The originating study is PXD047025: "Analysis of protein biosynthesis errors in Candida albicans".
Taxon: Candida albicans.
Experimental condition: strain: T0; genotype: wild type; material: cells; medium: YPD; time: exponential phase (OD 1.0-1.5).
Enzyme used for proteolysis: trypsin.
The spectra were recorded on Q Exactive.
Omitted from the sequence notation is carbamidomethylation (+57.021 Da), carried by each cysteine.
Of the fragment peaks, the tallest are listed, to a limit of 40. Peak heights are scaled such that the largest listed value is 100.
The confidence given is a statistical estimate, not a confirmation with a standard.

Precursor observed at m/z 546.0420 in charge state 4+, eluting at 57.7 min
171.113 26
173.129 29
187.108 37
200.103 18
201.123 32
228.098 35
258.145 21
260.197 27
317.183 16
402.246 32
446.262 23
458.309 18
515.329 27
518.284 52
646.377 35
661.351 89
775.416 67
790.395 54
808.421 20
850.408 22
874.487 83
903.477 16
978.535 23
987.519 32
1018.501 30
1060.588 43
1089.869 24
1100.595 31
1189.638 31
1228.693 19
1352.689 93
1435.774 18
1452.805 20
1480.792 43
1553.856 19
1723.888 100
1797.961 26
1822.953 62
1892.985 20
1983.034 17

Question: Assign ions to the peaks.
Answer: y4 at 518.284, y5 +K at 646.377, y6 +E at 775.416, y7 +V at 874.487, y9 +SV at 1060.588, y10 +E at 1189.638, y11 +Y at 1352.689, y12 +K at 1480.792, y14 +GW at 1723.888, y15 +V at 1822.953, b2 +LS at 201.123, y2-18 at 258.145, y15-17^2 at 903.477, a2 at 173.129, internal SV at 187.108

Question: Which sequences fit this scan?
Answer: LSSAVGWKYESVVEKLEEK
Estimated probability: 99%
Likely co-fragmented peptide: VAQAFVDLESQADLK (3+), giving b2 at 171.113, y2 at 260.197, y4 at 446.262, y6 at 661.351, y7 at 790.395, y9 at 1018.501